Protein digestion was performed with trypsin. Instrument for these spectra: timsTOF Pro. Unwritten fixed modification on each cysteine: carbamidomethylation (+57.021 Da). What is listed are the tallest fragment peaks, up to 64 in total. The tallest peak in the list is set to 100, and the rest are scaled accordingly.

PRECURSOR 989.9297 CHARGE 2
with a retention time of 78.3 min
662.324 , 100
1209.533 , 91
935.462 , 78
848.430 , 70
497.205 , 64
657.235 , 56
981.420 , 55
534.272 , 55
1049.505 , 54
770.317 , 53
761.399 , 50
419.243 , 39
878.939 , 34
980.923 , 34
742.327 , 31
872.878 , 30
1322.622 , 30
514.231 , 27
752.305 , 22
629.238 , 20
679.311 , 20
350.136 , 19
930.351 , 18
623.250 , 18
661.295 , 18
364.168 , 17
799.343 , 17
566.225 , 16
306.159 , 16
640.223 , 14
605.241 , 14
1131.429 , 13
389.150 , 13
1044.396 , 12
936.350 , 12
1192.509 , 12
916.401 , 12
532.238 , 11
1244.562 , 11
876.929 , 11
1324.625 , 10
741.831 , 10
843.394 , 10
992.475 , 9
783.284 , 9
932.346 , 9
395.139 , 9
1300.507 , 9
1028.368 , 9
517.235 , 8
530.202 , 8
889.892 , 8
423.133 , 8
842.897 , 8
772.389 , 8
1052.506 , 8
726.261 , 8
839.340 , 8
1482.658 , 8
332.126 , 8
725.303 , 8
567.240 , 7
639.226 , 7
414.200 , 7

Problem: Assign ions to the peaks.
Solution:
y2 306.159
internal-SFD-H2O 332.126
internal-SFD 350.136
b3-H2O 364.168
internal-DCI 389.150
y3 419.243
internal-FDC 423.133
b4 497.205
y4 534.272
a5 629.238
b5-H2O 639.226
b5 657.235
y5 662.324
y12^2+ 741.831
a6 742.327
b6-H2O 752.305
y6 761.399
b6 770.317
y13^2+ 799.343
y7 848.430
y14^2+ 872.878
y15^2+ 916.401
b7 930.351
y8 935.462
precursor-H2O^2+ 980.923
precursor-NH3^2+ 981.420
b8 1044.396
y9 1049.505
b9 1131.429
y10-NH3 1192.509
y10 1209.533
b11-NH3 1300.507
y11 1322.622
y12 1482.658

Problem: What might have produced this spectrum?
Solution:
1. FSFDCICNSSVQDLMR | secure, 99%

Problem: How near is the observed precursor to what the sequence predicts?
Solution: Theoretical m/z = 989.9264, thus error = +3.3 ppm.